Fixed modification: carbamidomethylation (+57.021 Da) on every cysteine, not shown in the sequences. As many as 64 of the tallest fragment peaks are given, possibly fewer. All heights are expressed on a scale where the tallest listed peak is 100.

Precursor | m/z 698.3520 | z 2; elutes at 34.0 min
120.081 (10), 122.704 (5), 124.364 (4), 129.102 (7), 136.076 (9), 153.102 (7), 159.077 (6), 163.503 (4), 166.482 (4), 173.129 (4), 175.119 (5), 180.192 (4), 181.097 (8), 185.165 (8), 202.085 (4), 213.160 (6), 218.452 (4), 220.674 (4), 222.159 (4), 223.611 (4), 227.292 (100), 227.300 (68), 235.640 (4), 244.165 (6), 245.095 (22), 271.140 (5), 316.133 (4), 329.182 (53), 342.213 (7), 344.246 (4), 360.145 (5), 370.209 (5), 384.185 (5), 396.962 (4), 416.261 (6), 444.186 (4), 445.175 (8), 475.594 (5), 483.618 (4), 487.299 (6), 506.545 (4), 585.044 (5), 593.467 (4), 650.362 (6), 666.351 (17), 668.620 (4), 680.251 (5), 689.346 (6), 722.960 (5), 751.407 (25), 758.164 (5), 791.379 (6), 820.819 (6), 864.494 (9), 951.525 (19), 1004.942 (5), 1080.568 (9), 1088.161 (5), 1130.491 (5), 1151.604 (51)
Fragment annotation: y1 at 175.119, y4 at 416.261, y5 at 487.299, y6 at 650.362, y7 at 751.407, y8 at 864.494, y9 at 951.525, y10 at 1080.568, y11 at 1151.604, b2 at 245.095, b3 at 316.133, b4 at 445.175, b2-CH4SO at 181.097, precursor-CH4SO 2+ at 666.351, precursor-H2O 2+ at 689.346, imm Y at 136.076
Possible peptides:
* PM(ox)AESITYAAVAR - 80%
* P(ox)MAESITYAAVAR - 20%
Source protein: Leukocyte-associated immunoglobulin-like receptor 1 (LAIR1, Q6GTX8) | Position in protein: 274-286 | Observed mass: 1394.689 Da

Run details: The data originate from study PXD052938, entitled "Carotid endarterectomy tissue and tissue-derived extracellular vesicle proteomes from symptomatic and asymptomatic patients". The sample comes from Homo sapiens. The peptides result from digestion with trypsin. Instrument = Orbitrap Exploris 480; fragmentation = HCD.